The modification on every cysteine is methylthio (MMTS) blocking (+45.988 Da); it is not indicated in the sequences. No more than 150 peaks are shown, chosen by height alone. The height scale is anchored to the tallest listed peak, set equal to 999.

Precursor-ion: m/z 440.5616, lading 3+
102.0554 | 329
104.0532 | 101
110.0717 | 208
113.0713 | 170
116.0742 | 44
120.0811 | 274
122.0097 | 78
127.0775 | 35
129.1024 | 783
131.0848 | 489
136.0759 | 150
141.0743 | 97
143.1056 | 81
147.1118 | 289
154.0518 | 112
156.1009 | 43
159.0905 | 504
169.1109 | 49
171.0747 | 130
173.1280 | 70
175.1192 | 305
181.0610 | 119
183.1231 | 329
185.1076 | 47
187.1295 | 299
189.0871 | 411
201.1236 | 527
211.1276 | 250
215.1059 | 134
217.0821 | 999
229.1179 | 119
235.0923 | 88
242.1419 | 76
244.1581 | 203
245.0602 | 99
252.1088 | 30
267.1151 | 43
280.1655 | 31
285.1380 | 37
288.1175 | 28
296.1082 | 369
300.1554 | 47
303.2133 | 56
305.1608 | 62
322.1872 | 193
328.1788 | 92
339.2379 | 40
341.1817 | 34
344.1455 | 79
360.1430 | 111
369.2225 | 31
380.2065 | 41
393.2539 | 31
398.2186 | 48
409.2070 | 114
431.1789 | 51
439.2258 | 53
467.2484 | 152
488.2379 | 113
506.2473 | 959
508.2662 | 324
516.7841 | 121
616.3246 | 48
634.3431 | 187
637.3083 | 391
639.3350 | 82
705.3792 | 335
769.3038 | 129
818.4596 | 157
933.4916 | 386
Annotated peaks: imm. E at 102.0554 | y1-H2O at 129.1024 | y1 at 147.1118 | b3 at 288.1175 | y2 at 296.1082 | int DLA at 300.1554 | int KPL at 339.2379 | int EVD at 344.1455 | int PLC at 360.1430 | int SEVD at 431.1789 | y8 2+ at 467.2484 | y4-H2O at 488.2379 | y4 at 506.2473 | y9-NH3 2+ at 508.2662 | y9 2+ at 516.7841 | y5 at 634.3431 | y6 at 705.3792 | y7 at 818.4596 | y8 at 933.4916
Likeliest peptide: ASEVDLAKPLCK
Probability correct: 0.99
Monoisotopic mass: 1318.6625 Da
Intensity explained: 37%
Cleavages seen: 8 of 11
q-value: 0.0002
Species: Gallus gallus
Stretches of unproven order: A1-E3, P9-L10

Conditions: The analysed material came from Gallus gallus. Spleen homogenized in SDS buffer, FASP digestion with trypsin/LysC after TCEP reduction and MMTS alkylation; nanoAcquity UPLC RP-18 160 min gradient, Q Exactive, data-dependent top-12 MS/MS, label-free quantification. Conditions of this sample: strain: specific-pathogen-free White Leghorn; material: spleen; time: 4 days post-infection. Digestion: trypsin. Acquired on Q Exactive.